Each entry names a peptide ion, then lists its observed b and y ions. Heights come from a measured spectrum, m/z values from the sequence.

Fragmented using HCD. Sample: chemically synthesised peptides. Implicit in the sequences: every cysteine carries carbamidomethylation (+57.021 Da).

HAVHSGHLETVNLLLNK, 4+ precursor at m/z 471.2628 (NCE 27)
131.081 32 y2++
147.113 74 y1
209.103 20 b2
244.166 71 y4++
261.156 62 y2
323.495 21 b9+++
357.177 31 b10+++
363.675 46 b7++
374.240 99 y3
420.217 31 b8++
428.214 21 b12+++
445.231 14 b4
484.738 83 b9++
487.324 77 y4
535.262 100 b10++
584.797 34 b11++
600.408 20 y5
641.818 81 b12++
714.451 39 y6
726.343 13 b7

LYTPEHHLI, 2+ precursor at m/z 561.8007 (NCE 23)
277.155 97 b2
378.202 42 b3
423.727 88 y7++
496.253 55 b8++
505.259 58 y8++
745.399 100 y6
846.447 96 y7

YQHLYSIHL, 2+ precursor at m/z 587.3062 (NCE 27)
132.102 2 y1
269.161 52 y2
292.129 32 b2
382.245 5 y3
429.188 41 b3
441.745 100 y7++
469.277 13 y4
505.775 10 y8++
521.759 39 b8++
542.272 16 b4
632.340 40 y5
705.336 13 b5
745.424 36 y6
792.367 11 b6
882.483 75 y7
905.452 19 b7
1042.510 1 b8

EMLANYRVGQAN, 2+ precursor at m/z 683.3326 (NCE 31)
133.061 41 y1
204.098 36 y2
261.090 98 b2
332.156 3 y3
374.174 29 b3
389.178 6 y4
445.212 8 b4
461.230 2 y8++
488.246 12 y5
489.247 2 b8++
496.749 2 y9++
517.758 2 b9++
553.291 4 y10++
559.254 2 b5
581.787 2 b10++
644.347 37 y6
807.411 47 y7
878.419 14 b7
921.454 88 y8
977.487 10 b8
992.491 100 y9
1034.509 7 b9
1105.575 50 y10
1162.567 13 b10
1233.604 5 b11

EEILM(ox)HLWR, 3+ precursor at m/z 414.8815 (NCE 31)
175.119 21 y1
181.103 3 y2++
259.092 6 b2
306.174 71 y4++
361.198 47 y2
379.692 47 y5++
436.234 51 y6++
474.282 59 y3
492.776 9 y7++
557.297 1 y8++
611.341 100 y4
758.377 21 y5
871.461 6 y6